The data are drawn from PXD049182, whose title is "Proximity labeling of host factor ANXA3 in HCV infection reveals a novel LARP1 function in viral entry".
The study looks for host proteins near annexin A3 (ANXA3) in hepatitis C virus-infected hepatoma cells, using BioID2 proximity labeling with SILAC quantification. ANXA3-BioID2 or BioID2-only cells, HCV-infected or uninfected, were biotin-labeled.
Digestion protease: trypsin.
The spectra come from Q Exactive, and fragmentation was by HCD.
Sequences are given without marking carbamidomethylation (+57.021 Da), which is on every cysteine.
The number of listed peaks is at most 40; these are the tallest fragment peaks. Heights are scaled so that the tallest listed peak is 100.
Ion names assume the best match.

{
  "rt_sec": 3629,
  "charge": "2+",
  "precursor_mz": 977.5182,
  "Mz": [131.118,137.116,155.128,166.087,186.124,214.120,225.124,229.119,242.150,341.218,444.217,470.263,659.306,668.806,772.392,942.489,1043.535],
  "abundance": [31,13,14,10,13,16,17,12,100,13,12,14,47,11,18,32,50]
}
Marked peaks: {"y1-H2O": 137.116, "y1": 155.128, "int(NV-CO)": 186.124, "int(NV)": 214.120, "b2-NH3": 225.124, "int(VE)": 229.119, "b2": 242.150, "b3": 341.218, "y4": 444.217, "b4": 470.263, "y6": 659.306, "y7": 772.392, "y9": 942.489, "y10": 1043.535}
Ranked matches: {"LQVELDNVTGLLSQSDSK(+8)": "near certain, 99%"}
Molecular formula: C76[13C]6H140N20[15N]2O32 | Bond coverage: 9 of 17 | From protein: Myosin-9 (MYH9, P35579) | Location: 1278-1295 | Order taken from the database: L1-Q2, L5-V8, G10-L11, S13-Q14, S15-S17